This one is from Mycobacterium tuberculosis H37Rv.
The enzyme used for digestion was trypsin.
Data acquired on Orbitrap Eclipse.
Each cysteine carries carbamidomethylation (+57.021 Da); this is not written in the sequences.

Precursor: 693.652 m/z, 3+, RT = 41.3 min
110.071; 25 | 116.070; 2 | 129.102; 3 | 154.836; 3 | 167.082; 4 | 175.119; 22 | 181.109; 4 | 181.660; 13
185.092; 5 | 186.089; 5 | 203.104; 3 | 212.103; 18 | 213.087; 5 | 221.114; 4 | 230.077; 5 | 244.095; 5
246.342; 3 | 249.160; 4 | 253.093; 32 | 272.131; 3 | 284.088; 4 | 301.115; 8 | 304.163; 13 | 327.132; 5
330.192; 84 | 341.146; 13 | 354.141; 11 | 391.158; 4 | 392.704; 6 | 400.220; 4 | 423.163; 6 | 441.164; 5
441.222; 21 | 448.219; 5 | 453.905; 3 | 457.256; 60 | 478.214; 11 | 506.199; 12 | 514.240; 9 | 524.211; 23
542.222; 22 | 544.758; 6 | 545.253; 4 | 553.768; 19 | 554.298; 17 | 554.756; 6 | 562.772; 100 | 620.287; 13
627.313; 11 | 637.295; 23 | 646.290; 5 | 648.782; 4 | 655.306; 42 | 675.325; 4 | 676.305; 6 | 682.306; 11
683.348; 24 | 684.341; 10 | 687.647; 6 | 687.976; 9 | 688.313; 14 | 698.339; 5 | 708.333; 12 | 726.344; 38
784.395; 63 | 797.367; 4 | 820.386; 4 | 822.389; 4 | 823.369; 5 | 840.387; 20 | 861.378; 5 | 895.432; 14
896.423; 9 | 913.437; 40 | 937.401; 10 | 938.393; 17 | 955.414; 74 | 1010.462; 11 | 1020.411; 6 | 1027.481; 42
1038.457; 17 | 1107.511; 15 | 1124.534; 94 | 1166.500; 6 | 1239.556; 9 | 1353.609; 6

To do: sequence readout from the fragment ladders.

Precursor m/z = 693.652, charge = 3+, neutral mass = 2077.934 Da.

The y ions, taken from the C-terminus, build up from water plus a proton (19.018):
y1 175.119: +156.101 = R
y2 304.163: +129.044 = E
y3 441.222: +137.059 = H
y4 554.298: +113.076 = L/I
y5 683.348: +129.050 = E
y6 784.395: +101.047 = T
y7 913.437: +129.042 = E
y8 1027.481: +114.044 = N
y9 1124.534: +97.053 = P
y10 1239.556: +115.022 = D
y11 1353.609: +114.053 = N
Subtract the last y ion from the whole peptide (MH+): 725.33 = a gap of unknown composition

b ladder, read from the N-terminal end, beginning with a proton (1.007):
b2 253.093: +252.086 = tentatively D + H, order unknown
b3 354.141: +101.048 = T
b5 542.222: +188.081 = tentatively G + M, or S + T, order unknown
b6 655.306: +113.084 = L/I
b7 726.344: +71.038 = A
b8 840.387: +114.043 = N
b9 955.414: +115.027 = D
b11 1166.500: +211.086 = tentatively N + P, order unknown

Putting the steps together: {252.086}T{188.081}LANDPNETELHER. This is not a full sequence. Each L may be isoleucine.

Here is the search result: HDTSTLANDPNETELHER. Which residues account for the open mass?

252.086 = HD (calculated 252.086)
188.081 = ST (calculated 188.080)
The whole peptide comes to 2077.930 Da, against 2077.934 measured.

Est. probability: 0.99
Labelled peaks:
175.119: y1+
304.163: y2+
441.222: y3+
221.114: y3++
554.298: y4+
683.348: y5+
784.395: y6+
392.704: y6++
913.437: y7+
1027.481: y8+
514.240: y8++
1124.534: y9+
562.772: y9++
1239.556: y10+
620.287: y10++
1353.609: y11+
253.093: b2+
354.141: b3+
542.222: b5+
655.306: b6+
726.344: b7+
840.387: b8+
955.414: b9+
478.214: b9++
1166.500: b11+
895.432: y7-H2O+
896.423: y7-NH3+
448.219: y7-H2O++
1010.462: y8-NH3+
1107.511: y9-NH3+
553.768: y9-H2O++
423.163: b4-H2O+
524.211: b5-H2O+
637.295: b6-H2O+
708.333: b7-H2O+
823.369: b8-NH3+
937.401: b9-H2O+
938.393: b9-NH3+
627.313: a6+
687.647: parent-H2O+++
687.976: parent-NH3+++
185.092: int DP-CO
186.089: int AN
212.103: int PN
213.087: int DP
230.077: int ND
244.095: int NE
301.115: int AND
327.132: int NDP
341.146: int PNE
400.220: int TLAN
110.071: immonium H
688.313: parent-NH3+++ isotope